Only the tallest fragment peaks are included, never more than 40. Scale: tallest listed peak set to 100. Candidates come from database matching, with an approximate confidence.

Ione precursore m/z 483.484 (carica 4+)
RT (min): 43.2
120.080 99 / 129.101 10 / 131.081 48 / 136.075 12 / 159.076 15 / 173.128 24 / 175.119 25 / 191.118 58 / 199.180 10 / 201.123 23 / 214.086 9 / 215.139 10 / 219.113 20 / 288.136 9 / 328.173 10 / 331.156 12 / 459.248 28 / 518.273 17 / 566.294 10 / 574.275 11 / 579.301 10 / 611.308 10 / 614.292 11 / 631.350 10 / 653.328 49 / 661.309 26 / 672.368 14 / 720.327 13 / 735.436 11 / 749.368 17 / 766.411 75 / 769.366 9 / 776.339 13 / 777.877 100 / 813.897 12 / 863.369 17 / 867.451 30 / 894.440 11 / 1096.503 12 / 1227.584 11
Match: AFSAGGGRPPGLSDSDFHR
Match probability: 99%
Modified residues: none
Molecular formula: C83H123N27O27
Protein match: Transmembrane protein (TGME49_278960, A0A125YMC3)
Position in protein: 10-28
Species: Toxoplasma gondii
Order not fixed by the main ion series: A1-F2, S3-A4, G6-R8, P9-L12, F17-H18
Annotated peaks:
mz,ion
120.080,imm(F)
131.081,int(SA-CO)
159.076,int(SA)
173.128,int(LS-CO)
175.119,y1
191.118,a2
201.123,int(LS)
219.113,b2
288.136,b3-H2O
328.173,int(GGGR)
331.156,y5 2+
459.248,y3
574.275,y4
614.292,y11 2+
661.309,y5
749.368,y14 2+
769.366,y15-NH3 2+
776.339,y6
777.877,y15 2+
863.369,y7
1227.584,y11

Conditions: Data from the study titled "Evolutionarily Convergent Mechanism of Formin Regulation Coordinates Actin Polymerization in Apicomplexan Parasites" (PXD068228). Sample from Toxoplasma gondii ME49. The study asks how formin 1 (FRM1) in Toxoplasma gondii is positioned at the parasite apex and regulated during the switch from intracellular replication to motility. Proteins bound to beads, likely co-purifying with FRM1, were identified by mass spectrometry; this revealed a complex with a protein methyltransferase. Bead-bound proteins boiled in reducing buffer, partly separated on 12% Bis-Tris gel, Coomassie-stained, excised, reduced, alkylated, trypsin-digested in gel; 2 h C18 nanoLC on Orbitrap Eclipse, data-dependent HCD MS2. Conditions of this sample: strain: ME49; extract: in-gel tryptic digest. Peptides were produced with trypsin as the protease. Analysis was carried out on Orbitrap Eclipse.